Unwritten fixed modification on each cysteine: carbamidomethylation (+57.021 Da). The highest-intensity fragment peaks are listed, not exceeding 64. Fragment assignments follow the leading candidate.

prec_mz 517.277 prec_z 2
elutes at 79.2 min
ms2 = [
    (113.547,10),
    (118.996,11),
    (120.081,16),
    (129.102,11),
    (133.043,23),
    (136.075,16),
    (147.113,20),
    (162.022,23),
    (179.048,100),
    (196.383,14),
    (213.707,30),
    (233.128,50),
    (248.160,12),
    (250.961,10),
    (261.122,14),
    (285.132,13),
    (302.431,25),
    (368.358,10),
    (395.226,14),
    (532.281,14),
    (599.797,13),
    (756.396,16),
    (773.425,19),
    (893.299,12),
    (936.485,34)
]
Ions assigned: 147.11 y1; 248.16 y2; 395.23 y3; 532.28 y4; 773.43 y6; 936.49 y7; 261.12 b2; 129.10 y1-H2O; 756.40 y6-NH3; 233.13 a2; 285.13 HF internal; 120.08 imm(F); 136.08 imm(Y)
Sequence: PYQIHFTK
Posterior probability: 99%
Modifications: none
Chemical formula: C50H72N12O12
Monoisotopic mass: 1032.5393 Da
Bonds covered: 6 of 7
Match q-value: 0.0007
Measured neutral mass: 1032.539 Da
Order not fixed by the main ion series: Q3-I4

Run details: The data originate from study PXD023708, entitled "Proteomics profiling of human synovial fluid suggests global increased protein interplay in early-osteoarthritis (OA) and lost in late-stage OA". Source organism: Homo sapiens. The sample: material: synovial fluid; clinical group: knee osteoarthritis. Proteolytic enzyme: trypsin. Fragmentation was carried out by HCD, with Q Exactive HF-X as the instrument.